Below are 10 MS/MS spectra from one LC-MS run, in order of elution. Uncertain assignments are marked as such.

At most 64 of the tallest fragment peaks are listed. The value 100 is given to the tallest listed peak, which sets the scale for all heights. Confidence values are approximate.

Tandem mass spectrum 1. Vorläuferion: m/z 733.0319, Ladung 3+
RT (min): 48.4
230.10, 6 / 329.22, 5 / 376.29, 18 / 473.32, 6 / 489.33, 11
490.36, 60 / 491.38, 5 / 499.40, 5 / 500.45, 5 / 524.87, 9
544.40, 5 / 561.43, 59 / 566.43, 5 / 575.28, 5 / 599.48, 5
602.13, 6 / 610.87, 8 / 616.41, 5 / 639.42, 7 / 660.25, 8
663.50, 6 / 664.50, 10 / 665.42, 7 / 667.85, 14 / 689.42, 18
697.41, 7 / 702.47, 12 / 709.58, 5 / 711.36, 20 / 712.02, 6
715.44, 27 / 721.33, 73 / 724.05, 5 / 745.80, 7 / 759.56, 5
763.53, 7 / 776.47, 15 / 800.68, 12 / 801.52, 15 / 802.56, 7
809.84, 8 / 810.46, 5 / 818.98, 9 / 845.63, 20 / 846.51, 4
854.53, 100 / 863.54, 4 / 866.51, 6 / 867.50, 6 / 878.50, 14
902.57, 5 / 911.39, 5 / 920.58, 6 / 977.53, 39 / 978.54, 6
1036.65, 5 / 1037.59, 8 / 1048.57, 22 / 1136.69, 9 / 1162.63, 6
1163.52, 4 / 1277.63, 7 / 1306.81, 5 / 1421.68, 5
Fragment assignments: 376.29 = y1 +K[+229.1629] | 490.36 = y2 +N | 561.43 = y3 +A | 689.42 = y4 +Q | 776.47 = y5 +S | 863.54 = y6 +S | 575.28 = y9^2 +NN[+0.9840]G | 610.87 = y10^2 +A | 616.41 = b3 +[+229.1629]-QEE | 763.53 = b4 +F | 878.50 = b5 +D | 977.53 = b6 +V | 489.33 = b6^2 | 1048.57 = b7 +A | 524.87 = b7^2 | 1162.63 = b8 +N | 1277.63 = b9 +N[+0.9840] | 639.42 = b9^2 | 667.85 = b10^2 +G | 1421.68 = b11 +S | 711.36 = b11^2 | 818.98 = b13^2 +SQ | 854.53 = b14^2 +A | 473.32 = y2-NH3 | 544.40 = y3-NH3 | 566.43 = y9-H2O^2 | 702.47 = b11-H2O^2 | 845.63 = b14-H2O^2 or y6-H2O | 491.38 = y2+i | 978.54 = b6+i | 1163.52 = b8+i
Matches:
* [+229.1629]-QEEFDVANN[+0.9840]GSSQANK[+229.1629] (confidence 0.80)
* [+229.1629]-QEEFDVAN[+0.9840]NGSSQANK[+229.1629] (confidence 0.20)
Source protein: Tripeptidyl-peptidase 2 (TPP2, P29144)

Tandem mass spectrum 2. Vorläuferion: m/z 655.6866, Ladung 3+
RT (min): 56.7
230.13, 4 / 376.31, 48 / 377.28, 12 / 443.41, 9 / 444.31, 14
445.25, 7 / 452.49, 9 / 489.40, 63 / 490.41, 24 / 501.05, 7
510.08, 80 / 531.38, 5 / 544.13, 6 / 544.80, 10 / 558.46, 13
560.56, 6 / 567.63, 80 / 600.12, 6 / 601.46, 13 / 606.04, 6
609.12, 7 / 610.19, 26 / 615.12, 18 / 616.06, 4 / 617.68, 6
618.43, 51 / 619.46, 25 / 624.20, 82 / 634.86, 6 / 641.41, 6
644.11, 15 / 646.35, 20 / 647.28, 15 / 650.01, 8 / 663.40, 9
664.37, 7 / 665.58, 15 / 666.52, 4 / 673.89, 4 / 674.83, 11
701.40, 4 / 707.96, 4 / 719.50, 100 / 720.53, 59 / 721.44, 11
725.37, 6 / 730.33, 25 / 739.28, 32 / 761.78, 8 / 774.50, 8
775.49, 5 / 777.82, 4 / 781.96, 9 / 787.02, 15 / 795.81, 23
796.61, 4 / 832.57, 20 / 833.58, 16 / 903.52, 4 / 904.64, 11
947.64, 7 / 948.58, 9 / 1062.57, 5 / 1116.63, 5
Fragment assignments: 376.31 = y1 +K[+229.1629] | 489.40 = y2 +L | 618.43 = y3 +E | 719.50 = y4 +T | 832.57 = y5 +I | 947.64 = y6 +D | 1062.57 = y7 +D | 774.50 = b5 | 903.52 = b6 +E | 452.49 = b6^2 | 510.08 = b7^2 +D | 567.63 = b8^2 +D | 624.20 = b9^2 +I | 739.28 = b11^2 +TE | 795.81 = b12^2 +L | 601.46 = y3-NH3 | 701.40 = y4-H2O | 443.41 = b6-H2O^2 | 558.46 = b8-H2O^2 | 665.58 = b10-H2O^2 | 730.33 = b11-NH3^2 or b11-H2O^2 | 650.01 = precursor-H2O^3 | 377.28 = y1+i | 490.41 = y2+i | 619.46 = y3+i | 720.53 = y4+i | 775.49 = b5+i
Matches:
* VDSDK[+229.1629]EDDITELK[+229.1629] (confidence 0.99)
Elemental formula: C78[13C]8H143N17[15N]2O32
Error: +1.2 ppm
Cleavages seen: 8 of 12
Source protein: Rap1 GTPase-GDP dissociation stimulator 1 (RAP1GDS1, P52306)
Order taken from the database: V1-K5

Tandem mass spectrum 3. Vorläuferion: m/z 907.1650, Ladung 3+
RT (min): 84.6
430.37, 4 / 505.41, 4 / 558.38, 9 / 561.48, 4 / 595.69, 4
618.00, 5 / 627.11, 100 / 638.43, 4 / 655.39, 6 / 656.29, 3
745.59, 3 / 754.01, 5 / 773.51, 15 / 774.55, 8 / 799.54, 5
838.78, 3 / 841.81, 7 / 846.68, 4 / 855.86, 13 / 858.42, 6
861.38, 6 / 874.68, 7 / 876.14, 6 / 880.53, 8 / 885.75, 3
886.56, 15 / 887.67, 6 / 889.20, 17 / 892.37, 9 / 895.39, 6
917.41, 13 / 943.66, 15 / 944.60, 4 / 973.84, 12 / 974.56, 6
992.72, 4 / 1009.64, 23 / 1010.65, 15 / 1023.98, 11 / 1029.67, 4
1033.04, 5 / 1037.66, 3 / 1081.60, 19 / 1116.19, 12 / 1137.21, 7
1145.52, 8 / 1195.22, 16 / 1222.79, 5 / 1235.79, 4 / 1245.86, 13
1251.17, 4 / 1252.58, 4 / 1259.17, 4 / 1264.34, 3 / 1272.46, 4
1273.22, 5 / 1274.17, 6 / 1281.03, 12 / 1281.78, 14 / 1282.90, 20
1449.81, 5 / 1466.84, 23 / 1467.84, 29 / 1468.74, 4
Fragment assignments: 655.39 = y6 | 799.54 = y8 +GS | 1009.64 = y10 +PL | 505.41 = y10^2 | 627.11 = y12^2 +SR | 917.41 = y18^2 | 973.84 = y19^2 +I | 1037.66 = y20^2 +Q | 430.37 = b2 +[+229.1629]-TV | 773.51 = b5 +QSQ | 886.56 = b6 +I | 943.66 = b7 +G | 1466.84 = b12 | 855.86 = b14^2 +SR | 638.43 = y6-NH3 | 1449.81 = b12-NH3 | 558.38 = y5 or b3 | 656.29 = y6+i | 774.55 = b5+i | 887.67 = b6+i | 944.60 = b7+i | 1010.65 = y10+i
Matches:
* [+229.1629]-TVQSQIGPPLTDSRPLGSPPNATR as its M+1 isotope (confidence 0.90)
* [+229.1629]-TVQ[+0.9840]SQIGPPLTDSRPLGSPPNATR (confidence 0.05)
Elemental formula: C114[13C]4H197N34[15N]O38
Cleavages seen: 9 of 23
Source protein: PHD finger protein 12 (PHF12, Q96QT6)
Order taken from the database: T1-V2, Q3-S4, P8-D12, S13-R14, P15-L16, G17-S18, P19-R24

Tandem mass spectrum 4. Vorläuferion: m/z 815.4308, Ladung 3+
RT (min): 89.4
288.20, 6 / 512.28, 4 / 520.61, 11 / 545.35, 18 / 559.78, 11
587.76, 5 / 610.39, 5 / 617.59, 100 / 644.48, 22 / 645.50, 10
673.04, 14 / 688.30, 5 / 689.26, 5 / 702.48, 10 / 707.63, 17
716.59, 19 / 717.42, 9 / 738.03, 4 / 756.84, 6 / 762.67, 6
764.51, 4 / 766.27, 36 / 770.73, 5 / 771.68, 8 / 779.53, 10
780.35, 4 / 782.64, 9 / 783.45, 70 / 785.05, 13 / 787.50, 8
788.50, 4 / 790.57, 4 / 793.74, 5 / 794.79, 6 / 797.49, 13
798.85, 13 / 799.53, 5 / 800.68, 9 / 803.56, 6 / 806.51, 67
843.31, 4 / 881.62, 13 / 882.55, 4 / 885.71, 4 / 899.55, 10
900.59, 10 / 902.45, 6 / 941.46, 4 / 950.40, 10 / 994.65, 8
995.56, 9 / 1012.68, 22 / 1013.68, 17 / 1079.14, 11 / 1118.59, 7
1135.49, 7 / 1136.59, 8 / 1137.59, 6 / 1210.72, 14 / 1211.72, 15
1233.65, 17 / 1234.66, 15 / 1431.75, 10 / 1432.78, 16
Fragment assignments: 288.20 = y2 +LR | 902.45 = y7 | 1136.59 = y9 +PH | 1233.65 = y10 +P | 617.59 = y10^2 | 1431.75 = y12 +PT | 716.59 = y12^2 | 950.40 = y17^2 | 545.35 = b3 +[+229.1629]-TVD | 644.48 = b4 +V | 899.55 = b7 +PAS | 1012.68 = b8 +L | 1210.72 = b10 +PT | 771.68 = b13^2 +PPH | 885.71 = b15^2 +NN | 1118.59 = y9-H2O | 707.63 = y12-H2O^2 | 881.62 = b7-H2O | 994.65 = b8-H2O | 645.50 = b4+i | 882.55 = b7-H2O+i | 1013.68 = b8+i | 1137.59 = y9+i | 1234.66 = y10+i
Matches:
* [+229.1629]-TVDVPASLPTPPHNNQEELR as its M+1 isotope (confidence 0.99)
Elemental formula: C103[13C]4H172N29[15N]O35
Cleavages seen: 9 of 19
Source protein: Histone-lysine N-methyltransferase 2C (KMT2C, Q8NEZ4)
Order taken from the database: T1-D3, P5-S7, P9-T10, P12-H13, Q16-E18, L19-R20

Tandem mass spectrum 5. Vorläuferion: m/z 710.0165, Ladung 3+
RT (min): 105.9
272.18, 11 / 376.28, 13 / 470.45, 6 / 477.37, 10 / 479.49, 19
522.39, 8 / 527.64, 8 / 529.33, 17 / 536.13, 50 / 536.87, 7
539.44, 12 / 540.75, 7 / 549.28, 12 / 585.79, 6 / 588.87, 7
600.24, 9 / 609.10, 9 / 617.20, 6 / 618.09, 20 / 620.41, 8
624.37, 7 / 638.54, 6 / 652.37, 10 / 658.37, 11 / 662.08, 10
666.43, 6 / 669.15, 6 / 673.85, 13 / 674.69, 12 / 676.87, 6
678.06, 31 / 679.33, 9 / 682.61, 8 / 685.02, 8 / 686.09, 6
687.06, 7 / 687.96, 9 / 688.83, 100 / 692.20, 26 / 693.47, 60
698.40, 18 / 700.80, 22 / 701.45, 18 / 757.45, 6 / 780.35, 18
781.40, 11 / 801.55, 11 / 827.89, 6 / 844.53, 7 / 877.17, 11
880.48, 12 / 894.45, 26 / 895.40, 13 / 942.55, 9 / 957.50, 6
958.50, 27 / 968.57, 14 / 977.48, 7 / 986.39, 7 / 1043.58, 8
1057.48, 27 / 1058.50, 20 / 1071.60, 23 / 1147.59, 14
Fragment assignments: 549.28 = y4 | 780.35 = y6 +AC[+57.0215] | 894.45 = y7 +N | 1057.48 = y8 +Y | 529.33 = y8^2 | 585.79 = y9^2 +I | 658.37 = b4 | 844.53 = b6 +GQ[+0.9840] | 958.50 = b7 +N | 1071.60 = b8 +I | 536.13 = b8^2 | 618.09 = b9^2 +Y | 977.48 = b15^2 | 701.45 = b11-H2O^2 | 968.57 = b15-H2O^2 | 698.40 = y11-H2O^2 or b5-NH3 | 781.40 = y6+i | 895.40 = y7+i | 1058.50 = y8+i
Matches:
* [+229.1629]-LSLDGQ[+0.9840]NIYNAC[+57.0215]C[+57.0215]TLR (confidence 0.65)
* [+229.1629]-LSLDGQN[+0.9840]IYNAC[+57.0215]C[+57.0215]TLR (confidence 0.20)
Source protein: Polypyrimidine tract-binding protein 1 (PTBP1, P26599)

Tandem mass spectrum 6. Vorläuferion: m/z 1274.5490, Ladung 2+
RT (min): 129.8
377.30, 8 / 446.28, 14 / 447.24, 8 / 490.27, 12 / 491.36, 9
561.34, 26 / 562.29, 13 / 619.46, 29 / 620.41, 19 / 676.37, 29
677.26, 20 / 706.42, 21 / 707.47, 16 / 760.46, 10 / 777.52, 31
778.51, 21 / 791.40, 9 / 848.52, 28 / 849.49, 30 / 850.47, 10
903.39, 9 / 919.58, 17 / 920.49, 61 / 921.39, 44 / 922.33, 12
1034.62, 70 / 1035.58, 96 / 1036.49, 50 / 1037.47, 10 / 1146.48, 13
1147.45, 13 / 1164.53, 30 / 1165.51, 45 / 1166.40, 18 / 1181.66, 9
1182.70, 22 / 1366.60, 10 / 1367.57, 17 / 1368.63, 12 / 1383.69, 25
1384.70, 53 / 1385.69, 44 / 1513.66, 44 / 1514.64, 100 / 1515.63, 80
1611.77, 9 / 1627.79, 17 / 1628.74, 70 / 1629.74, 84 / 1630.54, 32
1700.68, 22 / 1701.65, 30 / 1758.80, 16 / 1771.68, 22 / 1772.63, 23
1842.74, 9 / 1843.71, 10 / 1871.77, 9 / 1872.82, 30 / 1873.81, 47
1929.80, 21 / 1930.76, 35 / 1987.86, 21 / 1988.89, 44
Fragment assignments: 446.28 = y4 | 561.34 = y5 +D | 676.37 = y6 +D | 791.40 = y7 +D | 920.49 = y8 +E | 1035.58 = y9 +D | 1164.53 = y10 +E | 1366.60 = y12 +SD | 1513.66 = y13 +F | 1628.74 = y14 +D | 377.30 = b1 +[+229.1629]-F | 490.27 = b2 +L | 619.46 = b3 +E | 706.42 = b4 +S | 777.52 = b5 +A | 848.52 = b6 +A | 919.58 = b7 +A | 1034.62 = b8 +D | 1181.66 = b9 +F | 1383.69 = b11 +SD | 1627.79 = b13 +ED | 1871.77 = b15 +ED | 903.39 = y8-NH3 | 1146.48 = y10-H2O | 1147.45 = y10-NH3 | 760.46 = b5-NH3 | 921.39 = y8+i | 1036.49 = y9+i | 1629.74 = y14+i
Matches:
* [+229.1629]-FLESAAADFSDEDEDDDVDGR as its M+1 isotope (confidence 0.99)
Elemental formula: C103[13C]4H156N25[15N]O46
Cleavages seen: 16 of 20
Source protein: Striatin (STRN, O43815)
Order taken from the database: S10-D11, V18-R21

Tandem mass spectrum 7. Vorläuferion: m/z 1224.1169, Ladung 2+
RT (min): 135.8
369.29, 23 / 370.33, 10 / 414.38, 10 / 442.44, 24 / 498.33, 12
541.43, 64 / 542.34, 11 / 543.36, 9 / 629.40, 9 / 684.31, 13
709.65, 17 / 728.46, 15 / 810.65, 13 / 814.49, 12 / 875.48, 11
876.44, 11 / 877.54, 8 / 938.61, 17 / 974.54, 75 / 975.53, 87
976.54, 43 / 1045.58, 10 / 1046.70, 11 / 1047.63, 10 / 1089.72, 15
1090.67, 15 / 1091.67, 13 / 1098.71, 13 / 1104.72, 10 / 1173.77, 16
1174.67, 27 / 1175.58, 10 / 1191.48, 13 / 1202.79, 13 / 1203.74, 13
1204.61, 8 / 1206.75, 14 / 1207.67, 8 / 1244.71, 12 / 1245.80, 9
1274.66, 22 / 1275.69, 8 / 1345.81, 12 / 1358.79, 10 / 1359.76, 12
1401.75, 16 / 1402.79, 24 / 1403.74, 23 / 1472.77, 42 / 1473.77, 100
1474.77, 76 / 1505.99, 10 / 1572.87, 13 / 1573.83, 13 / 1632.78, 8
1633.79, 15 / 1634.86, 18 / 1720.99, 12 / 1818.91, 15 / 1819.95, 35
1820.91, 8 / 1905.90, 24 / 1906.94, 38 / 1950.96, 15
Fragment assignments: 369.29 = y3 +PPR | 498.33 = y4 +E | 728.46 = y6 +TE | 875.48 = y7 +F | 974.54 = y8 +V | 1089.72 = y9 +D | 1202.79 = y10 +L | 1401.75 = y13 +GAA | 1472.77 = y14 +A | 1632.78 = y15 +C[+57.0215] | 1818.91 = y17 +GQ[+0.9840] | 1905.90 = y18 +S | 414.38 = b2 +[+229.1629]-AL | 629.40 = b4 +QS | 975.53 = b7 +GQ[+0.9840]C[+57.0215] | 1046.70 = b8 +A | 1174.67 = b10 +GA | 1358.79 = b12 +AL | 1473.77 = b13 +D | 1572.87 = b14 +V | 976.54 = b7+i | 1175.58 = b10+i | 1474.77 = b13+i | 1573.83 = b14+i
Matches:
* [+229.1629]-ALQSGQ[+0.9840]C[+57.0215]AGAALDVFTEEPPR (confidence 0.85)
Elemental formula: C102[13C]4H168N27[15N]O36S
Error: +7.8 ppm
Cleavages seen: 14 of 20
Source protein: D-3-phosphoglycerate dehydrogenase (PHGDH, O43175)
Order taken from the database: A1-L2, G5-Q6, G9-A10, T16-E17, P19-R21

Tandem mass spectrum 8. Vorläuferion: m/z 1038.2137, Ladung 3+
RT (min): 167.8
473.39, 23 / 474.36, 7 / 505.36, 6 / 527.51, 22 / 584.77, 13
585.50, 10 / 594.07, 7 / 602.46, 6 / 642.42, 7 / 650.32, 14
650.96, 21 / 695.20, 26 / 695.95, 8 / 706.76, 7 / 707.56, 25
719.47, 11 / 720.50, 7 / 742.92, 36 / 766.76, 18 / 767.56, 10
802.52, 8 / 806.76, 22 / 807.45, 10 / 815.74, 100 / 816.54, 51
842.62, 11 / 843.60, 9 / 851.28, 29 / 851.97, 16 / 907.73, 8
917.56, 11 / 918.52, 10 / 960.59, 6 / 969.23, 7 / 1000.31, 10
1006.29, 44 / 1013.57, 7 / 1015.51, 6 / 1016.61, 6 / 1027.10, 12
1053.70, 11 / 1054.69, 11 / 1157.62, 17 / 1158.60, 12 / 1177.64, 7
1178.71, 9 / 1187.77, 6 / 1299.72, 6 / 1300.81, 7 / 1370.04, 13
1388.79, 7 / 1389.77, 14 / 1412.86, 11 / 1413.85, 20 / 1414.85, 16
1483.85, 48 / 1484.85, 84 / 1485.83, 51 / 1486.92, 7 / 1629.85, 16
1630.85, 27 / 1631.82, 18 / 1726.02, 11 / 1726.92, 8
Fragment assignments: 473.39 = y2 +PK[+229.1629] | 602.46 = y3 +E | 802.52 = y5 +SL | 1053.70 = y8 +PPG | 527.51 = y8^2 | 1388.79 = y11 +PAS[+79.9663] | 695.20 = y11^2 | 1629.85 = y14 +PGS | 815.74 = y14^2 | 851.28 = y15^2 +A | 907.73 = y16^2 +L | 719.47 = b5 | 917.56 = b7 +PT | 594.07 = b10^2 +PTA | 1299.72 = b11 +I | 1412.86 = b12 +L | 1483.85 = b13 +A | 766.76 = y14-H3PO4^2 or y13^2 | 474.36 = y2+i
Matches:
* [+229.1629]-ADTTTPTPTAILAPGSPAS[+79.9663]PPGSLEPK[+229.1629] (confidence 0.75)
* [+229.1629]-ADTTTPTPTAILAPGS[+79.9663]PASPPGSLEPK[+229.1629] (confidence 0.10)
Source protein: Bromodomain-containing protein 2 (BRD2, P25440)

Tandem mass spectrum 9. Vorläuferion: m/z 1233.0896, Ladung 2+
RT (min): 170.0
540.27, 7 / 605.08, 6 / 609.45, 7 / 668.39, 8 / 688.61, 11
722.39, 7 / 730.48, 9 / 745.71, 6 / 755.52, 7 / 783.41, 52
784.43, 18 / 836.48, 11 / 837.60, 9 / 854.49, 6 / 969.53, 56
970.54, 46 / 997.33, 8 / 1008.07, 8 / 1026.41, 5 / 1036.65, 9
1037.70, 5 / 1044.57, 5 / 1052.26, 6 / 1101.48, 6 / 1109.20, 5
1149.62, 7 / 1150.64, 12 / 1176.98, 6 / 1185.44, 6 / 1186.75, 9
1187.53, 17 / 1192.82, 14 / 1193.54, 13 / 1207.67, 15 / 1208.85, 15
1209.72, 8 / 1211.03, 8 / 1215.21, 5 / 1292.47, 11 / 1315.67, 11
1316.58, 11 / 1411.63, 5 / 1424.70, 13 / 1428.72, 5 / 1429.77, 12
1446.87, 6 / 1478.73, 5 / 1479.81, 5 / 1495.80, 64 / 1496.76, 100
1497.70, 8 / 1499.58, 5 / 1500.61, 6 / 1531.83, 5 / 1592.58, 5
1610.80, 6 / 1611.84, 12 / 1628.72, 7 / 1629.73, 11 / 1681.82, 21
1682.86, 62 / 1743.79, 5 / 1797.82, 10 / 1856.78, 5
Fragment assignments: 609.45 = y5 | 722.39 = y6 +I | 1149.62 = y10 | 1495.80 = y13 +GC[+57.0215]E | 1681.82 = y15 +AD | 540.27 = b2 +[+229.1629]-YF | 668.39 = b3 +Q | 783.41 = b4 +D | 854.49 = b5 +A | 969.53 = b6 +D | 1026.41 = b7 +G | 1315.67 = b9 +C[+57.0215]E | 1428.72 = b10 +L | 1499.58 = b11 +A | 1628.72 = b12 +E | 1478.73 = y13-NH3 | 1411.63 = b10-NH3 | 1611.84 = b12-NH3 | 755.52 = a4 | 836.48 = y7 or b5-H2O | 1036.65 = y9 or y18^2 | 784.43 = b4+i | 1316.58 = b9+i | 1479.81 = y13-NH3+i | 1500.61 = b11+i
Matches:
* [+229.1629]-YFQDADGC[+57.0215]ELAENITYLGR as its M+1 isotope (confidence 0.75)
* [+229.1629]-YFQDADGC[+57.0215]ELAEN[+0.9840]ITYLGR (confidence 0.20)
Source protein: CWF19-like protein 1 (CWF19L1, Q69YN2)

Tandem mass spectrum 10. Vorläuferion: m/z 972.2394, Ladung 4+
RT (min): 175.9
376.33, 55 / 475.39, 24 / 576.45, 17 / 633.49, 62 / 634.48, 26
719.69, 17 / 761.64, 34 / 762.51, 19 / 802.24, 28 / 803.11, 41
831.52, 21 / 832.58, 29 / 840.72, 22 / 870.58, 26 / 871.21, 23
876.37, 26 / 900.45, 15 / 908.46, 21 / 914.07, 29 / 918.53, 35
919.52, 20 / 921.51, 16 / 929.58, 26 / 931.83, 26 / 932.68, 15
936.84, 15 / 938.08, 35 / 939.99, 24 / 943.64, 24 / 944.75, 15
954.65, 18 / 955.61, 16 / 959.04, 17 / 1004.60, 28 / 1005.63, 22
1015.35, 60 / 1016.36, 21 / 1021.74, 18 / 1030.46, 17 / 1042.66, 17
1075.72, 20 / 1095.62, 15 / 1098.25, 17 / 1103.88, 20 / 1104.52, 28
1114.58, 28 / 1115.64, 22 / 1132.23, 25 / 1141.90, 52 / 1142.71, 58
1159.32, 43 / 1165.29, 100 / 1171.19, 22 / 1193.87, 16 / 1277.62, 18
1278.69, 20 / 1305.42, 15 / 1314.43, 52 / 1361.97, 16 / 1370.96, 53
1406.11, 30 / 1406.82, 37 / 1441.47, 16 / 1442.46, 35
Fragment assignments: 376.33 = y1 +K[+229.1629] | 475.39 = y2 +V | 576.45 = y3 +T | 633.49 = y4 +G | 761.64 = y5 +Q | 832.58 = y6 +A | 1004.60 = y8 +GD | 1075.72 = y9 +A | 1030.46 = y18^2 | 831.52 = b5 | 918.53 = b6 +S | 1114.58 = b8 +PV | 1277.62 = b9 +Y | 1015.35 = b15^2 | 1193.87 = b18^2 +QQT | 1314.43 = b20^2 +QL | 1370.96 = b21^2 +L | 1406.11 = b22^2 +A | 1021.74 = y18-H2O^2 | 900.45 = b6-H2O | 929.58 = y16^2 or y7-H2O | 1305.42 = y22^2 or b20-H2O^2 | 634.48 = y4+i | 762.51 = y5+i | 919.52 = b6+i | 1005.63 = y8+i | 1115.64 = b8+i
Matches:
* [+229.1629]-QTQDESPVYC[+57.0215]LEFN[+0.9840]SQQTQLLAAGDAQGTVK[+229.1629] (confidence 0.40)
* [+229.1629]-QTQDESPVYC[+57.0215]LEFNSQQTQLLAAGDAQGTVK[+229.1629] as its M+1 isotope (confidence 0.20)
* [+229.1629]-QTQDESPVYC[+57.0215]LEFNSQQ[+0.9840]TQLLAAGDAQGTVK[+229.1629] (confidence 0.10)
* [+229.1629]-QTQDESPVYC[+57.0215]LEFNSQ[+0.9840]QTQLLAAGDAQGTVK[+229.1629] (confidence 0.05)

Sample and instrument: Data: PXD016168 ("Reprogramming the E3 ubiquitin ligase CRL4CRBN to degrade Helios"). Sampled organism(s): Homo sapiens. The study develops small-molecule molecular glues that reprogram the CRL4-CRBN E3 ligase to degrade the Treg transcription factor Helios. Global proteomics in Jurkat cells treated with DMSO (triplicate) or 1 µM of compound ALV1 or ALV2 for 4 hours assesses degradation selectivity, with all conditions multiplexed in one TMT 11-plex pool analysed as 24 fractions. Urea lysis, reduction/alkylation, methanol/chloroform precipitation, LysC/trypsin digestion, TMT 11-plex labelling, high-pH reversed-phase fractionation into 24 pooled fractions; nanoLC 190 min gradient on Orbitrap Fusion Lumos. Conditions of this sample: run type: fraction series; strain: Jurkat; material: cells; health: T-cell acute lymphoblastic leukemia cell line; time: 4 hours; tmt channels: vehicle (DMSO) x3, ALV1 1 µM, ALV2 1 µM; fraction: 23. Cleavage enzyme: trypsin. Precursors were fragmented using CID; instrument: Orbitrap Fusion Lumos. Fragment tolerance: 0.5 m/z.